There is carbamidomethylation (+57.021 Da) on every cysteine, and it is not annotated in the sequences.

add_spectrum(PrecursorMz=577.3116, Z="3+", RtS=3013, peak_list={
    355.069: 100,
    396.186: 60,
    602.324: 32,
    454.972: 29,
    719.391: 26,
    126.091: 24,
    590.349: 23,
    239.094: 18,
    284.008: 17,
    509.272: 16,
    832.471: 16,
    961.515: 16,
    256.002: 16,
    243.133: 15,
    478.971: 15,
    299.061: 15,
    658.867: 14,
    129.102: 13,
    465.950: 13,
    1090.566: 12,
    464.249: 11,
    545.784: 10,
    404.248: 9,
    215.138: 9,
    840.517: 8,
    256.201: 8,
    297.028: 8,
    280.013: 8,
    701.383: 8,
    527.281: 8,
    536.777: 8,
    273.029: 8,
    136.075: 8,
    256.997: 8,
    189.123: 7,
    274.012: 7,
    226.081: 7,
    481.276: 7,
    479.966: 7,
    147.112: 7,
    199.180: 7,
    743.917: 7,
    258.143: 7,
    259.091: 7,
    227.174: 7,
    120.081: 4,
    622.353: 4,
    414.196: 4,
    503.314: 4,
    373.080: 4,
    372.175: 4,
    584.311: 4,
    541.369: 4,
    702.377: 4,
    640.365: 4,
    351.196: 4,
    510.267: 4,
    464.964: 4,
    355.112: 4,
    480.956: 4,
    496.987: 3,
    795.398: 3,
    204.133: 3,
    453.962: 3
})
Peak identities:
129.102: y1-H2O
147.112: y1
258.143: y2-H2O
351.196: y6-H2O²⁺
372.175: internal LEE
396.186: b3-H2O
404.248: y3
414.196: b3
503.314: y4
509.272: b4-H2O
527.281: b4
536.777: y9-H2O²⁺
545.784: y9²⁺
590.349: y5
602.324: y10²⁺
622.353: b5-H2O
640.365: b5
658.867: y11²⁺
701.383: y6-H2O
719.391: y6
832.471: y7
961.515: y8
1090.566: y9
First choice: [Acetyl]-ENKILEEIESVKEK
Estimated confidence: 0.60
Competing matches: ENK[Acetyl]ILEEIESVKEK - 0.35
The site of the modification is ambiguous.
Measured neutral mass: 1728.913 Da

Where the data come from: Material from Homo sapiens was analysed. The sample was digested using trypsin. The fragmentation method was HCD.